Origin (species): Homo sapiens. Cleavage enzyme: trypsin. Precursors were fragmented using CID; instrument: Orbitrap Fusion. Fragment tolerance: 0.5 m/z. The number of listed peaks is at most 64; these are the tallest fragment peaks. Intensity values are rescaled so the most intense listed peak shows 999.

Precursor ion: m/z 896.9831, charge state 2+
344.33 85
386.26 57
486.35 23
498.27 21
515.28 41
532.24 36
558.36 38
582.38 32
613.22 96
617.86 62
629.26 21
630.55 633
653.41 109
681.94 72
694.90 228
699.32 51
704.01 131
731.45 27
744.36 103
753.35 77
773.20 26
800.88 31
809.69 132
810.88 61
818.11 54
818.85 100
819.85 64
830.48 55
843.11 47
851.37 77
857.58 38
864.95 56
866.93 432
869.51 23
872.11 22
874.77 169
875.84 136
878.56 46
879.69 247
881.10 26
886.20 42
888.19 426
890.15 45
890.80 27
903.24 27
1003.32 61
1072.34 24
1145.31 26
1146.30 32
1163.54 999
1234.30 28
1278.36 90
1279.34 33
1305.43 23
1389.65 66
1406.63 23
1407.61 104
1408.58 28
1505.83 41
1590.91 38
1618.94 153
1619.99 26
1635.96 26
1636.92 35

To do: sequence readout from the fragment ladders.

For precursor m/z 896.9831 and charge 2+: neutral mass 1791.952 Da.

Series: y; read from: C-terminus; start: water plus a proton (19.018):
y? 630.55: +611.53 = a stretch that the mass alone does not identify
y? 1163.54: +532.99 = a stretch that the mass alone does not identify
y? 1278.36: +114.82 = D
y? 1407.61: +129.25 = E
MH+ - last y ion: 385.35 = R with the terminal +229.16

The b series is read from the N-terminus and starts from a proton (1.007):
b1 386.26: +385.25 = R with the terminal +229.16
b2 515.28: +129.02 = E
b? 903.24: +387.96 = a stretch that the mass alone does not identify
b? 1305.43: +402.19 = a stretch that the mass alone does not identify
b? 1406.63: +101.20 = T
b? 1505.83: +99.20 = V
b? 1618.94: +113.11 = L/I
The last b ion falls 156.01 short of MH+ minus water, which corresponds to R

From b 903.24, y 1163.54 and the neutral mass: 272.81 = perhaps C(+57.02) + L/I, or S + W (order unknown)
From b 903.24, y 630.55 and the neutral mass: 260.18 = perhaps E + M, or F + L/I, or L/I + M(+15.99), or P + Y (order unknown)
From b 1305.43, y 630.55 and the neutral mass: 142.01 = perhaps A + A

What the steps support is [TMT6plex]-RED{272.81}{260.18}{142.01}TVLR; they leave the rest open. I and L are not distinguished.

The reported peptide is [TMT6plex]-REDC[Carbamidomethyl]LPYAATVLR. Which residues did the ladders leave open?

Gap 272.81 -> C[Carbamidomethyl]L (273.115)
Gap 260.18 -> PY (260.116)
Gap 142.01 -> AA (142.074)
Total: 1791.950 Da calculated, 1791.952 Da from the precursor.

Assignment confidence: 0.99
What each peak is: 386.26: b1 | 498.27: b2-NH3 | 515.28: b2 | 613.22: b3-NH3 | 630.55: y6 | 653.41: b9++ | 694.90: b10-H2O++ | 704.01: b10++ | 744.36: b11-H2O++ | 773.20: b4-NH3 | 888.19: precursor-H2O++ | 903.24: b5 | 1163.54: y10 | 1278.36: y11 | 1279.34: y11 isotope | 1305.43: b9 | 1406.63: b10 | 1407.61: y12 | 1408.58: y12 isotope | 1505.83: b11 | 1618.94: b12 | 1619.99: b12 isotope